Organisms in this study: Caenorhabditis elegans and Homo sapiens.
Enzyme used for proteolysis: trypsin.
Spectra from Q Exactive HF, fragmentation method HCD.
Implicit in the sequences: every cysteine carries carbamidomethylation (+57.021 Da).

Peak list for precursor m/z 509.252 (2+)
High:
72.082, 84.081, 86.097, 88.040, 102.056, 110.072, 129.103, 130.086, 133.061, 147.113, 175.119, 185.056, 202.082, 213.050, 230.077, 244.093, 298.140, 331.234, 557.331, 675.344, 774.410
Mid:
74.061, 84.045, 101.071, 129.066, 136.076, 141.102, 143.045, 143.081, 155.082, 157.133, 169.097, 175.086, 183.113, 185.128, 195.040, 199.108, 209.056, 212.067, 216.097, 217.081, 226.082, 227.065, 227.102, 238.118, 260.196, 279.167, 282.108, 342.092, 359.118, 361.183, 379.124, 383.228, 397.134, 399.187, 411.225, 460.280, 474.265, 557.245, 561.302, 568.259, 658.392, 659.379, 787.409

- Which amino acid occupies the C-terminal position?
  Arginine, symbol R.

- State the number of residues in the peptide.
  Its length is 9 residues.

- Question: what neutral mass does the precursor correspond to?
  Mass (neutral) 1016.489 Da, computed as (m/z − 1.00728) × 2.

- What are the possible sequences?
  DQVNSIADR (98%)

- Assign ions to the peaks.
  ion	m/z
b2	244.093
a1	88.040
immonium L/I	86.097
y1	175.119
y6	675.344
immonium V	72.082
y7	774.410
y5	561.302
b2-H2O	226.082
b2-NH3	227.065
y3	361.183
immonium Q-NH3	84.045
immonium Q	101.071
a2	216.097
y4	474.265

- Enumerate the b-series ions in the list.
  b2.

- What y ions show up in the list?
  y1, y3, y4, y5, y6 and y7.

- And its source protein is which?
  EF-hand domain-containing protein (pbo-1, Q9N2Y1, Caenorhabditis elegans), residues 151 to 159.